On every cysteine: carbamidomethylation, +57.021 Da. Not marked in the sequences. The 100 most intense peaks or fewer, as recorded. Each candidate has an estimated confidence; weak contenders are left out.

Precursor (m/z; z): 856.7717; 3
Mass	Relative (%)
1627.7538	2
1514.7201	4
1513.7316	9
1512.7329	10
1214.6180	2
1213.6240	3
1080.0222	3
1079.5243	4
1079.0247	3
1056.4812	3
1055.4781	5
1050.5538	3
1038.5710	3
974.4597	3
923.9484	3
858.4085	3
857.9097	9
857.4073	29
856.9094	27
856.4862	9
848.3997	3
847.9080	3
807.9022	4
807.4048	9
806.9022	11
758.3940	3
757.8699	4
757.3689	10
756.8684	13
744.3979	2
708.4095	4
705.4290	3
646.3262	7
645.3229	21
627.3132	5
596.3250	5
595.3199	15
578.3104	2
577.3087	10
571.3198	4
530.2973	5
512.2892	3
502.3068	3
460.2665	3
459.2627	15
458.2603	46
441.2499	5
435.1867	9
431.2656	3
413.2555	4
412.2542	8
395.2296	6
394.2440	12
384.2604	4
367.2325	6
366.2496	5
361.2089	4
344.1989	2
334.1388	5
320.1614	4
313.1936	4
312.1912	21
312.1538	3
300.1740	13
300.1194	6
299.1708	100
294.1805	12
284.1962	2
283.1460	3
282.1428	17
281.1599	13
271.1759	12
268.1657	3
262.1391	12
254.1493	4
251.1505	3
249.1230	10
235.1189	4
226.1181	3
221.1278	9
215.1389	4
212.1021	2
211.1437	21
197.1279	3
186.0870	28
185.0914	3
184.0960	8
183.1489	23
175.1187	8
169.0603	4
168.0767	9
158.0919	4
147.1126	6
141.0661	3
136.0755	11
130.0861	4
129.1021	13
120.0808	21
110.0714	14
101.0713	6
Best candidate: QGLLPLTFADPSDYNK(succ)IHPVDK, very high, 99%
Error: +1.0 ppm
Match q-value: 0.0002
Source protein: Aconitate hydratase, mitochondrial (Aco2, Q99KI0)
Organism: Mus musculus
Order not fixed by the main ion series: Q1-G2, P5-A9, P11-D13, N15-K16
Marked peaks:
101.0713 a1
110.0714 H immonium
120.0808 F immonium
129.1021 y1-H2O
130.0861 y1-NH3
136.0755 Y immonium
147.1126 y1
158.0919 a2
168.0767 b2-H2O
169.0603 b2-NH3
183.1489 internal LP-CO
185.0914 internal PS
186.0870 b2
197.1279 internal PV
211.1437 internal LP
215.1389 internal LT
221.1278 internal TF-CO
235.1189 internal HP
249.1230 internal TF
251.1505 internal IH
262.1391 y2
271.1759 a3
281.1599 b3-H2O
282.1428 b3-NH3
283.1460 b3-NH3 iso1
284.1962 internal GLL
294.1805 internal PLT-H2O
299.1708 b3
300.1194 internal DPS
300.1740 b3 iso1
312.1538 internal PVD
312.1912 internal PLT
313.1936 internal PLT iso1
320.1614 internal TFA
334.1388 internal FAD
361.2089 y3
384.2604 a4
394.2440 b4-H2O
395.2296 b4-NH3
412.2542 b4
413.2555 b4 iso1
435.1867 internal TFAD
458.2603 y4
459.2627 internal PLTF
460.2665 internal PLTF iso1
530.2973 internal PLTFA
577.3087 y5-H2O
578.3104 y5-H2O iso1
595.3199 y5
596.3250 y5 iso1
645.3229 internal PLTFAD
646.3262 internal PLTFAD iso1
705.4290 b7-H2O
708.4095 y6
756.8684 y12²⁺
757.3689 y12²⁺ iso1
757.8699 y12²⁺ iso2
1038.5710 b10-H2O
1050.5538 y8
1079.0247 y18²⁺
1079.5243 y18²⁺ iso1
1080.0222 y18²⁺ iso2
1213.6240 y9
1214.6180 y9 iso1
1512.7329 y12
1513.7316 y12 iso1
1627.7538 y13

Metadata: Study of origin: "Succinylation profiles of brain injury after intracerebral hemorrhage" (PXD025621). Sample species: Mus musculus. Experimental condition: strain: C57BL/6; material: brain tissue; treatment: sham (saline injection); time: 3 days after surgery; extract: succinyllysine-enriched peptides. Protein digestion was performed with trypsin. How were the spectra acquired? On Q Exactive HF, using HCD.